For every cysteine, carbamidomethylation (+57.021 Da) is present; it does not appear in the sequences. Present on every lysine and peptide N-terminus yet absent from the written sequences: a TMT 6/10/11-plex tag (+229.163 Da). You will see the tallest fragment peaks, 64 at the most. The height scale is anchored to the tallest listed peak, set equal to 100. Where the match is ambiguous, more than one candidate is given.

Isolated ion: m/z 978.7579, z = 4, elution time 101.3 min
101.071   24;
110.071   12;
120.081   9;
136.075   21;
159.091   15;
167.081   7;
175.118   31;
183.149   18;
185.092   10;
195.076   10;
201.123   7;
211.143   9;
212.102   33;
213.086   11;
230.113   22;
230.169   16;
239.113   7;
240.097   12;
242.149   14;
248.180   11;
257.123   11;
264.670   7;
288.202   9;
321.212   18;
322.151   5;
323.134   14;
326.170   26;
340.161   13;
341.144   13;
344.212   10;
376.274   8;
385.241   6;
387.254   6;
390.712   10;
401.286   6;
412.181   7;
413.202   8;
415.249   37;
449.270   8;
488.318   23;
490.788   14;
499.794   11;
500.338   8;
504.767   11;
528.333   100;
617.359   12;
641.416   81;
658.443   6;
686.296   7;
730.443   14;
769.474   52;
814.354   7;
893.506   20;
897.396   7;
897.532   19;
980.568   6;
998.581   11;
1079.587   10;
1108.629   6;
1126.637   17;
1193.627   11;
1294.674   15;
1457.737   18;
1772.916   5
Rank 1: NALLQQTQPLDSSGEQTVTTLYTNWYLESLLR
Posterior probability: 0.99
Could also be: nothing close
Mods: only the fixed ones | Calculated monoisotopic mass: 3911.0156 Da | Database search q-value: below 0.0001 | Taxon: Mus musculus
Fragment matches:
m/z 101.07: imm. Q
m/z 136.08: imm. Y
m/z 159.09: imm. W
m/z 175.12: y1
m/z 183.15: internal PL-CO
m/z 201.12: internal TV
m/z 211.14: internal PL
m/z 212.10: internal QT-H2O
m/z 230.11: internal QT
m/z 230.17: intact tag
m/z 242.15: internal LQ
m/z 257.12: internal QQ
m/z 288.20: y2
m/z 326.17: internal PLD
m/z 344.21: b1
m/z 387.25: a2
m/z 401.29: y3
m/z 413.20: internal PLDS
m/z 415.25: b2
m/z 488.32: y4
m/z 500.34: a3
m/z 528.33: b3
m/z 617.36: y5
m/z 641.42: b4
m/z 730.44: y6
m/z 769.47: b5
m/z 893.51: y7
m/z 897.53: b6
m/z 980.57: b7-H2O
m/z 998.58: b7
m/z 1079.59: y8
m/z 1108.63: b8-H2O
m/z 1126.64: b8
m/z 1193.63: y9
m/z 1294.67: y10
m/z 1457.74: y11
m/z 1772.92: y14

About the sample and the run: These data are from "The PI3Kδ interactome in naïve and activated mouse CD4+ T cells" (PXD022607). The sample under study is from Mus musculus. Experimental condition: material: CD4+ T cell blasts; extract: streptavidin affinity purification; mixed: p110δ-AviTag vs control pull-down, unstimulated vs TCR-stimulated. The digesting enzyme was trypsin. Data were collected with HCD fragmentation on Q Exactive Plus.